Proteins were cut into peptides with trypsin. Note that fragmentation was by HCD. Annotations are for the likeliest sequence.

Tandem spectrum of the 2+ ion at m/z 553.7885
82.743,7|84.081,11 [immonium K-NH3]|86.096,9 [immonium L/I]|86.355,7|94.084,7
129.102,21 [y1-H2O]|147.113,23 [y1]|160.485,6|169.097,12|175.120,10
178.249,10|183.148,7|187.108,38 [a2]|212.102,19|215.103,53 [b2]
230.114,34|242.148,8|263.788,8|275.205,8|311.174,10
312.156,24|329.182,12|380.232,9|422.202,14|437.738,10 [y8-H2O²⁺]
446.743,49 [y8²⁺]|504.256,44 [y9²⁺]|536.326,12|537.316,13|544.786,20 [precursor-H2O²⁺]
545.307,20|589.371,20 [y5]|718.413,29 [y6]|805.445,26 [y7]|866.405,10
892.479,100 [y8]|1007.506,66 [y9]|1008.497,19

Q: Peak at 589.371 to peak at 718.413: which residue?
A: That is a gap of 129.042, so it matches glutamate (E) (residue mass 129.043).

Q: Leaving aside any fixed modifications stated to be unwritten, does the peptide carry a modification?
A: None to report.

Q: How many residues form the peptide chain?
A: Peptide length = 10 residues.

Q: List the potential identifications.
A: VDSSESNLKK
ID confidence: almost certain